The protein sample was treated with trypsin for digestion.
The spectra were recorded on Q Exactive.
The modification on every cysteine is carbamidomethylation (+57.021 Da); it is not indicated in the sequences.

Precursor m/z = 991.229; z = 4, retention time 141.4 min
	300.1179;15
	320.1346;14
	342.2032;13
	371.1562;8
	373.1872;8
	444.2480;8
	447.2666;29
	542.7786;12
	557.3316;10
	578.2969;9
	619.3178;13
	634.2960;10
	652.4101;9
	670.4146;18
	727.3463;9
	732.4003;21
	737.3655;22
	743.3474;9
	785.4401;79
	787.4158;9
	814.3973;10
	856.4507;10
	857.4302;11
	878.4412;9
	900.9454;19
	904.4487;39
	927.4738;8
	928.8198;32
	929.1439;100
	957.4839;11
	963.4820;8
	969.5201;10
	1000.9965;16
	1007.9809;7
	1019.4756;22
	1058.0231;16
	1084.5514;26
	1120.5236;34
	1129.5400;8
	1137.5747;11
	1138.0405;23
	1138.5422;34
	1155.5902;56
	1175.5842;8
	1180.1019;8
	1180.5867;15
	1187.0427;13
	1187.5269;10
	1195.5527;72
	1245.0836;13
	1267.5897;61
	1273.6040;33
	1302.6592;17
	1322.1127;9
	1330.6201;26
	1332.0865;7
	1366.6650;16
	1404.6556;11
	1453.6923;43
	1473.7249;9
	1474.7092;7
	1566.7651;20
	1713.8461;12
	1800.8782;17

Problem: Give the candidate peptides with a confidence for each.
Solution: DLLKSLDPSDAFNGVDCNSLSFLSVFTDGDLGDSGKR (confident, 99%)

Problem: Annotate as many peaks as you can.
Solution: DPS internal 300.12, b3 342.20, PSDA internal 371.16, KSLD internal 444.25, y4 447.27, b10++ 542.78, b5 557.33, b11++ 578.30, y6 619.32, y12++ 634.30, b6-H2O 652.41, b6 670.41, y14++ 727.35, y7 732.40, b14++ 737.37, b7 785.44, y16++ 857.43, y17++ 900.95, y9 904.45, y18++ 957.48, b9 969.52, y19++ 1001.00, y10 1019.48, y20++ 1058.02, b10 1084.55, y11 1120.52, b11-H2O 1137.57, y21++ 1138.04, y21++ isotope 1138.54, b11 1155.59, y22-NH3++ 1187.04, y22++ 1195.55, y23++ 1245.08, y12 1267.59, y24++ 1273.60, b12 1302.66, y25-NH3++ 1322.11, y25++ 1330.62, y13 1366.67, y14 1453.69, b14 1473.72, y15 1566.77, y16 1713.85, y17 1800.88

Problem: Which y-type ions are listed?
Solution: y4, y6, y7, y9, y10, y11, y12, y13, y14, y15, y16, y17, y18, y19, y20, y21, y22, y23, y24 and y25.